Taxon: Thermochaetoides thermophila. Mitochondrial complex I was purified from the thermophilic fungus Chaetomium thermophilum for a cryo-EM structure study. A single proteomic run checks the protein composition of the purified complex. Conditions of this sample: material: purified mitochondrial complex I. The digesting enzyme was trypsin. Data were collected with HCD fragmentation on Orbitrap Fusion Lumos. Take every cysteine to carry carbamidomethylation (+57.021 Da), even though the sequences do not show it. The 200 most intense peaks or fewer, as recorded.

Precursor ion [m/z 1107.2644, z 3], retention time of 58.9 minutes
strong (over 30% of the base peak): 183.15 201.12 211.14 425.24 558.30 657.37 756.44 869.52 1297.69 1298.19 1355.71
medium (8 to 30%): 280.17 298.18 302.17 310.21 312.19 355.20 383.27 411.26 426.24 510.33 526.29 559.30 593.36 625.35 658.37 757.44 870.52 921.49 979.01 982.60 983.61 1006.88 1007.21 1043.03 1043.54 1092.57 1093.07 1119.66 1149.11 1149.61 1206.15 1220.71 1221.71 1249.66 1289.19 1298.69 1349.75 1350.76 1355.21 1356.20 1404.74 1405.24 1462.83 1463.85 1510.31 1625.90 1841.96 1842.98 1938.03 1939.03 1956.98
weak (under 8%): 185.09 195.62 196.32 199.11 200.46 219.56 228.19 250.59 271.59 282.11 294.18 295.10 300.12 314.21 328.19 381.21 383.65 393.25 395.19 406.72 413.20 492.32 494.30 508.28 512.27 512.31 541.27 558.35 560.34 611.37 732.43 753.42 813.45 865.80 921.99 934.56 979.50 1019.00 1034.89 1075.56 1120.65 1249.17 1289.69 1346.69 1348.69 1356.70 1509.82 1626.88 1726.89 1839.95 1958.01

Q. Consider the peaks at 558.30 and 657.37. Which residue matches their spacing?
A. The residue mass of valine (V) is 99.07, which matches the gap of 99.07.

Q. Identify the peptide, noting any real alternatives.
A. SLTPIVDPSLLVQDSEYLETHLIVVPTNAR, 0.99

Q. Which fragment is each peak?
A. 558.30: y5, 1298.19: y23(2+)+i, 425.24: internal-PIVD, 1297.69: y23(2+), 183.15: internal-PI-CO, 657.37: y6, 211.14: internal-PI, 869.52: y8, 756.44: y7, 1355.71: y24(2+)+i, 201.12: b2, 982.60: y9, 1405.24: y25(2+)+i, 1119.66: y10, 1349.75: y12, 1220.71: y11, 310.21: internal-PIV, 1093.07: y19(2+)+i, 302.17: b3, 1355.21: y24(2+), 1007.21: y27(3+)+i, 411.26: internal-TPIV, 559.30: y5+i, 1149.11: y20(2+), 1510.31: y27(2+)+i, 1092.57: y19(2+), 1841.96: y16, 757.44: y7+i, 1149.61: y20(2+)+i, 1298.69: y23(2+)+2i, 298.18: internal-PSL, 870.52: y8+i, 1404.74: y25(2+), 312.19: internal-LTP, 1043.54: y18(2+)+i, 280.17: internal-PSL-H2O, 1625.90: y14, 1221.71: y11+i, 1043.03: y18(2+), 1462.83: y13, 426.24: internal-PIVD+i, 1006.88: y27(3+), 510.33: internal-PSLLV, 593.36: b6-H2O, 921.49: y16(2+), 1356.20: y24(2+)+2i, 658.37: y6+i, 1289.19: y23-NH3(2+), 1842.98: y16+i, 979.01: y17(2+), 1463.85: y13+i, 1350.76: y12+i, 983.61: y9+i, 1356.70: y24(2+)+3i, 494.30: b5-H2O, 413.20: internal-DPSL, 1509.82: y27(2+), 282.11: internal-DPS-H2O, 1839.95: b17-H2O, 611.37: b6, 979.50: y17(2+)+i, 1346.69: y24-NH3(2+), 1249.17: y22(2+), 199.11: internal-TP, 813.45: y14(2+), 300.12: internal-DPS, 328.19: internal-IVD, 1289.69: y23-NH3(2+)+i, 921.99: y16(2+)+i, 185.09: internal-PS, 560.34: y10(2+), 512.31: b5, 294.18: internal-LTP-H2O, 381.21: b4-H2O, 541.27: y5-NH3, 314.21: internal-SLL